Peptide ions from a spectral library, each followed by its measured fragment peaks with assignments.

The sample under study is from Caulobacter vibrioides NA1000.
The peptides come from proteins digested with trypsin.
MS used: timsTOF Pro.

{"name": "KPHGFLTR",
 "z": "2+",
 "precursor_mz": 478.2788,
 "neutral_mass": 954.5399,
 "ions": {"207.124": 74, "210.133": 42, "235.101": 53, "236.119": 52, "318.559": 76, "319.186": 46, "330.179": 66, "338.637": 91, "342.591": 69, "345.202": [42, "b3-H2O"], "363.215": [60, "b3"], "365.152": 51, "370.700": 143, "376.608": 81, "385.202": 55, "397.715": 65, "403.143": 42, "405.225": [238, "y7-H2O++"], "406.197": 45, "408.690": 58, "411.239": 49, "414.229": [93, "y7++"], "414.250": 76, "419.228": [37, "internal GFLT"], "420.594": 41, "421.195": 51, "444.290": 41, "446.275": 44, "448.258": 39, "452.229": 43, "469.263": [78, "p-H2O++"], "480.269": 97, "496.181": 55, "508.300": 57, "536.324": [70, "y4"], "536.354": 34, "559.324": 36, "574.233": 37, "584.348": 114, "585.197": 39, "591.330": 37, "593.341": [755, "y5"], "594.323": 87, "616.348": 48, "630.315": 56, "645.299": 42, "653.333": 67, "672.296": 42, "681.321": 103, "683.316": 46, "721.282": 106, "730.354": 39, "730.396": [1000, "y6"], "730.409": 410, "745.416": 55, "747.380": 39, "754.392": 43, "756.364": 62, "757.396": 39, "763.413": [38, "b7-H2O"], "783.418": 41, "827.443": [264, "y7"], "867.336": 42, "956.555": 277}}
P(correct): 0.90